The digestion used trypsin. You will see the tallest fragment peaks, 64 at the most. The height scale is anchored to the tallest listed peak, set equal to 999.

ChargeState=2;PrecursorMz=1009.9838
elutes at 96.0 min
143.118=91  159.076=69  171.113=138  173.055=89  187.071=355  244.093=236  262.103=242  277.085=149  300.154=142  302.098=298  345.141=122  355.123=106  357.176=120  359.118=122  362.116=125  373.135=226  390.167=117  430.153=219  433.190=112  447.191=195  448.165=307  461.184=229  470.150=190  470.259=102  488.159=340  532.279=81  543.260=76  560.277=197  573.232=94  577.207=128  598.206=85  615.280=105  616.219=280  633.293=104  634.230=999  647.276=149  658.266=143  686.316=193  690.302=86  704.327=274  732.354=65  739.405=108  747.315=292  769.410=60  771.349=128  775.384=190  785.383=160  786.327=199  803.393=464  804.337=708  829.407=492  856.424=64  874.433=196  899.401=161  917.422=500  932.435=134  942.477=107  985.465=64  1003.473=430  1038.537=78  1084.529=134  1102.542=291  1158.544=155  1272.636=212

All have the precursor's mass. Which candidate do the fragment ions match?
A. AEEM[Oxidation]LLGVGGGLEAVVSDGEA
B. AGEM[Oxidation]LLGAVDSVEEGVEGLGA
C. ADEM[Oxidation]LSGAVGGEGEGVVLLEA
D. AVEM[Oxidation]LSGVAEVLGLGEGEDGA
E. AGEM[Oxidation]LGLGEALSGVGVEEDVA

Result: D, AVEM[Oxidation]LSGVAEVLGLGEGEDGA.

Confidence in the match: high, 99%
Annotation: 262.103: y3, 448.165: y5, 577.207: y6, 634.230: y7, 747.315: y8, 804.337: y9, 917.422: y10, 171.113: b2, 300.154: b3, 447.191: b4, 560.277: b5, 704.327: b7, 803.393: b8, 874.433: b9, 1003.473: b10, 1102.542: b11, 1272.636: b13, 244.093: y3-H2O, 373.135: y4-H2O, 430.153: y5-H2O, 616.219: y7-H2O, 786.327: y9-H2O, 899.401: y10-H2O, 686.316: b7-H2O, 785.383: b8-H2O, 856.424: b9-H2O, 985.465: b10-H2O, 1084.529: b11-H2O, 143.118: a2, 532.279: a5, 159.076: GE-CO internal, 173.055: DG internal, 187.071: GE internal, 277.085: EM[Oxidation] internal, 302.098: GED internal, 357.176: GVAE internal, 359.118: GEDG internal, 390.167: EM[Oxidation]L internal